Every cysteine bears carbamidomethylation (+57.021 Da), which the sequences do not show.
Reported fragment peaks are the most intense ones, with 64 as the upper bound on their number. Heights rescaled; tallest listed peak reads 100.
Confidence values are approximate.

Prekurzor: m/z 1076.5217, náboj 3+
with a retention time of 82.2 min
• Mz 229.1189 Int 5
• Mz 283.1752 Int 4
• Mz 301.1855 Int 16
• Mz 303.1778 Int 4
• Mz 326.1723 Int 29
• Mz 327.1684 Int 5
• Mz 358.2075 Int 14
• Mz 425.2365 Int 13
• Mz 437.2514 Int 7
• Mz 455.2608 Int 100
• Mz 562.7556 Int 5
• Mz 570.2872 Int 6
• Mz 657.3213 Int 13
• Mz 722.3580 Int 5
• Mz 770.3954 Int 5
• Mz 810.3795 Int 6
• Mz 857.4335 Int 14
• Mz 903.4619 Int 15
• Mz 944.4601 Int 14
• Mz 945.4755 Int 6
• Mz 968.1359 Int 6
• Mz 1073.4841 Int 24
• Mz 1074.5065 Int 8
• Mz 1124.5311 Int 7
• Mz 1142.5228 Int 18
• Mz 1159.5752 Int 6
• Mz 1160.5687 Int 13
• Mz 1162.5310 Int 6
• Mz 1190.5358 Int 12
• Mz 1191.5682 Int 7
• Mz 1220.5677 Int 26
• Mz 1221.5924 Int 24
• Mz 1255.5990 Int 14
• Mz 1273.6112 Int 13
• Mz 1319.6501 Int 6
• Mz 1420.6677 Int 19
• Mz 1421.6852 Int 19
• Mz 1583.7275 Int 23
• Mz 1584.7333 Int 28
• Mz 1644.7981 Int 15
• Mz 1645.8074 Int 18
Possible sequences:
1) GHLDEGLSYTSIFYPVEVFESSLSDPGPGK - 99%
Theoretical neutral mass: 3226.5346 Da | Precursor error: +2.7 ppm | Intensity explained: 74% | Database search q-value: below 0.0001 | Taxon: Homo sapiens | Observed mass: 3226.543 Da
Assignments:
301.1855: y3+
358.2075: y4+
455.2608: y5+
570.2872: y6+
657.3213: y7+
770.3954: y8+
857.4335: y9+
944.4601: y10+
1220.5677: y12+
1319.6501: y13+
1644.7981: y16+
722.3580: b7+
1073.4841: b10+
1273.6112: b12+
1420.6677: b13+
1583.7275: b14+
1142.5228: b20++
283.1752: y3-H2O+
1255.5990: b12-H2O+
229.1189: internal-LD
326.1723: internal-PVE
425.2365: internal-PVEV
1584.7333: b14+ isotope
1645.8074: y16+ isotope

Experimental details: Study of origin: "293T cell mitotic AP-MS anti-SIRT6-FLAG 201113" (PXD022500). The sample originates from Homo sapiens. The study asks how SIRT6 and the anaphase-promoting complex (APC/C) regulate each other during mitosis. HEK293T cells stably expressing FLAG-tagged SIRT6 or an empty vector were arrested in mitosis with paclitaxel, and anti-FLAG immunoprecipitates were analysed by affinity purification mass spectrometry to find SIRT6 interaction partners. Sample conditions: strain: HEK293T; material: cells; treatment: paclitaxel (mitotic arrest); time: mitosis; medium: DMEM with 10% fetal bovine serum; extract: anti-FLAG immunoprecipitation, in-gel digest. Peptides were generated by digestion with trypsin. The mass spectrometer used was Q Exactive HF, with HCD as the fragmentation method.